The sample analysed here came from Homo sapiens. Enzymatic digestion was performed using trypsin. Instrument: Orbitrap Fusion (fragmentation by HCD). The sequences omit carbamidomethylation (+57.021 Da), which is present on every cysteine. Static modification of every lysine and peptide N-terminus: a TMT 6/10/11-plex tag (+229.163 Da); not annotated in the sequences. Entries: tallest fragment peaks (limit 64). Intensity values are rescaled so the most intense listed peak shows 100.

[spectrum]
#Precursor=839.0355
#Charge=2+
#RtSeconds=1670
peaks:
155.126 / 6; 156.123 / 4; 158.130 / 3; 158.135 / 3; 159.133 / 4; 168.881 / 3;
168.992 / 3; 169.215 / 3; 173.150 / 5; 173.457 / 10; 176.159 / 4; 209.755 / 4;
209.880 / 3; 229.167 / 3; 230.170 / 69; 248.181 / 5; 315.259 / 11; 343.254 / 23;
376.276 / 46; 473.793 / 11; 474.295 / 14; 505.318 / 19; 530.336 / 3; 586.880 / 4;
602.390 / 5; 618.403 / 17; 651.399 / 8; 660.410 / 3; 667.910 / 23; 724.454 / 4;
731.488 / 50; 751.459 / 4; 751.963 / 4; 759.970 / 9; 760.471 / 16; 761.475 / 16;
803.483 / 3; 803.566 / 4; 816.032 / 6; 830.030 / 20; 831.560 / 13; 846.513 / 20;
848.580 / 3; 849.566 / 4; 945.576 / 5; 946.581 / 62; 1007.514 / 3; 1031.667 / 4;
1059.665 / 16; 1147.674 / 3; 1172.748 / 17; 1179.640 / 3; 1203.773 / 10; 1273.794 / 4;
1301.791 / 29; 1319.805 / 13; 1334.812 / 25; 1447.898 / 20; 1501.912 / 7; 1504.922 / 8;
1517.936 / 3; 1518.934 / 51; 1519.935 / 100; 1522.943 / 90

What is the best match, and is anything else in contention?
- IMKDILEK (99%)

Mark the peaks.
y1: 376.276
y2: 505.318
y3: 618.403
y4: 731.488
y5: 846.513
y6: 1203.773
y6²⁺: 602.390
y7: 1334.812
y7²⁺: 667.910
b1: 343.254
b2: 474.295
b3: 831.560
b4: 946.581
b4²⁺: 473.793
b5: 1059.665
b5²⁺: 530.336
b6: 1172.748
b6²⁺: 586.880
b7: 1301.791
b7²⁺: 651.399
a1: 315.259
a3: 803.566
a5: 1031.667
a7: 1273.794
precursor-H2O²⁺: 830.030
tag ion: 230.170

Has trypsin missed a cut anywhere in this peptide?
1 missed: after K3.